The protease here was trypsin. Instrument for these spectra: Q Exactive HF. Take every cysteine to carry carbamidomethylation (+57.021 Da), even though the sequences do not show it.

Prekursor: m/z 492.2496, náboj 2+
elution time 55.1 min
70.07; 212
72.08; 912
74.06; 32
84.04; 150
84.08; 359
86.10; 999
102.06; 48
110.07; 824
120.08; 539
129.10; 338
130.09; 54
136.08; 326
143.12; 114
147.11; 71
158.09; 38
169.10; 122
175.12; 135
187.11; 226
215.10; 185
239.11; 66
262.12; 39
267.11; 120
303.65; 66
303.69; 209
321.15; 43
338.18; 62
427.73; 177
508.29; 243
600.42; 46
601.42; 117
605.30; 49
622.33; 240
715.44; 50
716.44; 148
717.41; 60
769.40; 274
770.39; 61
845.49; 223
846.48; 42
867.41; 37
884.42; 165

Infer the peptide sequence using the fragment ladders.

A neutral mass of 982.485 Da follows from the precursor at m/z 492.2496 with charge 2+.

y series, C-terminal residue first, counted from water plus a proton (19.018):
y1 175.12: +156.10 = R
y2 338.18: +163.06 = Y
y4 508.29: +170.11 = tentatively A + V, or G + L/I, order unknown
y5 622.33: +114.04 = N
y6 769.40: +147.07 = F
y7 884.42: +115.02 = D
The last y ion falls 99.07 short of MH+, which corresponds to V

Partial sequence: VDFN<gap 170.11>YR.

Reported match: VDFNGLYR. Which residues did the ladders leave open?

170.11 Da is GL, whose residues add up to 170.106.
The peptide's calculated mass is 982.487 Da.

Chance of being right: 99%
Explained peaks: 175.12 -> y1, 338.18 -> y2, 508.29 -> y4, 622.33 -> y5, 769.40 -> y6, 884.42 -> y7, 215.10 -> b2, 158.09 -> y1-17, 321.15 -> y2-17, 605.30 -> y5-17, 867.41 -> y7-17, 187.11 -> a2, 262.12 -> int FN, 72.08 -> immonium V, 86.10 -> immonium L/I, 120.08 -> immonium F, 136.08 -> immonium Y